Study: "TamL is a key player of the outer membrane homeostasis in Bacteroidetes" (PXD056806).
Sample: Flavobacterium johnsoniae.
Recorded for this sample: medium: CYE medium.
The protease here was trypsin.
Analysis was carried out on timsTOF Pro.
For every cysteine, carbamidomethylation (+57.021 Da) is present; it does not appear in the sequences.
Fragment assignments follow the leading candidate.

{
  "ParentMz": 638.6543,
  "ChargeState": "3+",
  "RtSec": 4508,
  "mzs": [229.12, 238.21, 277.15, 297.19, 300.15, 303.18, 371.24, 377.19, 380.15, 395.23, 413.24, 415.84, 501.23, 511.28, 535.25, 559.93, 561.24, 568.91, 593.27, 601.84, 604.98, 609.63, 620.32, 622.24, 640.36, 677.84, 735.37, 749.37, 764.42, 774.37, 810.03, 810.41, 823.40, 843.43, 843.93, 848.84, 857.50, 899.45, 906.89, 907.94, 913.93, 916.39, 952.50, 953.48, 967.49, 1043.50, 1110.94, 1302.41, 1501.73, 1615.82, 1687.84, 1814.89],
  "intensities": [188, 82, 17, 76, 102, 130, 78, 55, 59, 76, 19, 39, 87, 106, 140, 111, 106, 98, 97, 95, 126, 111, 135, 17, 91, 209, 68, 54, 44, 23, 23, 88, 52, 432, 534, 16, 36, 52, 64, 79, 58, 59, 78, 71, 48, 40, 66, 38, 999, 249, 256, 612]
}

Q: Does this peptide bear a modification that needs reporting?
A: Negative.

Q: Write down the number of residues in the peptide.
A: A total of 15 residues.

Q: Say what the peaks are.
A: 303.18 -> y2 +QR, 952.50 -> y7, 620.32 -> y9²⁺ +MR, 677.84 -> y10²⁺ +D, 1501.73 -> y11 +F, 843.43 -> y13²⁺ +AI, 1814.89 -> y14 +E, 907.94 -> y14²⁺, 229.12 -> b2 +VE, 300.15 -> b3 +A, 413.24 -> b4 +I, 899.45 -> y14-NH3²⁺, 395.23 -> b4-H2O, 843.93 -> y13²⁺ 13C

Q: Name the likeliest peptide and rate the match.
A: VEAIFDMRPYFIEQR
Reliability: 99%

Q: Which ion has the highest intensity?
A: What appears at m/z 1501.73 is y11, namely the last 11 residues (FDMRPYFIEQR), charge 1+.

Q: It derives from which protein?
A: S-adenosylmethionine synthase (metK, A5FJU1), residues 342 to 356.

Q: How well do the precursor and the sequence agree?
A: theoretical_mz=638.6575; error=-4.9 ppm.